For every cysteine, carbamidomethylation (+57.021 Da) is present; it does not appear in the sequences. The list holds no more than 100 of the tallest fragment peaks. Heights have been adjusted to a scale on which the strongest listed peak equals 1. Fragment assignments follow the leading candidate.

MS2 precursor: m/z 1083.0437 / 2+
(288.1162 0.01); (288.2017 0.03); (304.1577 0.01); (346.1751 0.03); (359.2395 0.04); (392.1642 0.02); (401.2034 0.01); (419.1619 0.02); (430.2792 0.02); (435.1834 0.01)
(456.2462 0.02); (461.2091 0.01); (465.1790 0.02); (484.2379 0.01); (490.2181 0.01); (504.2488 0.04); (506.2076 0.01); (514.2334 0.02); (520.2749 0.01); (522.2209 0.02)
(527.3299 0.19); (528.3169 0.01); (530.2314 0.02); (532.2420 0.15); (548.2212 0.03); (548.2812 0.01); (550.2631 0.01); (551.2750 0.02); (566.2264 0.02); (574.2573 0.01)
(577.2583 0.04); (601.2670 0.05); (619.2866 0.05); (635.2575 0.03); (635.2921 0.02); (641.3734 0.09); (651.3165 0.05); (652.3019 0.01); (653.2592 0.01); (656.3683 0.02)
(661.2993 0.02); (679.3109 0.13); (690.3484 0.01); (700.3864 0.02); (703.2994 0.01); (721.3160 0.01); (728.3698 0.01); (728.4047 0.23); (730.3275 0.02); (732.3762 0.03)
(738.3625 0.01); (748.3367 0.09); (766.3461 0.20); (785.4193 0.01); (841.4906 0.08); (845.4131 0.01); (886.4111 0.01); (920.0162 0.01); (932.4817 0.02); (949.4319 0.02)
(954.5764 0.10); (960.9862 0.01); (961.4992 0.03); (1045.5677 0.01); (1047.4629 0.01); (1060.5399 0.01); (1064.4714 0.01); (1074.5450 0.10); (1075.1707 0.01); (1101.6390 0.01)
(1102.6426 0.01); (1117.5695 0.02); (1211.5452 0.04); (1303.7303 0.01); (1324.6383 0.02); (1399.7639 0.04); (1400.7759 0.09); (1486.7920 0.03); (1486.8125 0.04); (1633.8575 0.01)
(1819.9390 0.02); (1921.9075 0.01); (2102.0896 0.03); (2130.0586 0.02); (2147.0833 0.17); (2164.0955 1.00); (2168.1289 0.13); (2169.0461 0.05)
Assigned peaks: {"288.2017": "y2 +LR", "359.2395": "y3 +A", "430.2792": "y4 +A", "527.3299": "y5 +P", "641.3734": "y6 +N", "728.4047": "y7 +S", "841.4906": "y8 +I", "954.5764": "y9 +L", "1101.6390": "y10 +F", "1399.7639": "y13 +PSN", "700.3864": "y13++", "1486.7920": "y14 +S", "1633.8575": "y15 +F", "1819.9390": "y17 +DA", "960.9862": "y18++ +T", "346.1751": "b3 +MLT", "461.2091": "b4 +D", "532.2420": "b5 +A", "679.3109": "b6 +F", "766.3461": "b7 +S", "1064.4714": "b10 +PSN", "1211.5452": "b11 +F", "1324.6383": "b12 +L", "514.2334": "b5-H2O", "661.2993": "b6-H2O", "748.3367": "b7-H2O", "1047.4629": "b10-NH3", "504.2488": "a5", "651.3165": "a6", "1074.5450": "precursor-NH3++", "288.1162": "internal TDA", "401.2034": "internal LTDA", "1102.6426": "y10 13C"}
Candidates, best first:
1) MLTDAFSPSNFLISNPAALR, probability 0.90
Modifications: none; Formula: C97H153N25O29S; Monoisotopic mass: 2164.0987 Da; Precursor mass error: -11.9 ppm; Share of listed intensity explained: 45%; Cleavages seen: 15 of 19; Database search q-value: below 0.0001; From protein: Poly(3-hydroxyalkanoate) polymerase (CCNA_01444, A0A0H3C9D4); Protein positions: 233-252; Observed mass: 2164.073 Da; Residues whose order the peaks leave open: M1-L2, P8-N10, L19-R20

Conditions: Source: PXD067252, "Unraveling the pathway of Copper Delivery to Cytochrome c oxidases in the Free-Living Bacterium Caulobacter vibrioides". Source organism: Caulobacter vibrioides NA1000. Recorded for this sample: strain: NA1000; material: whole cells. Proteolysis: trypsin. Mass spectrometer used: timsTOF Pro.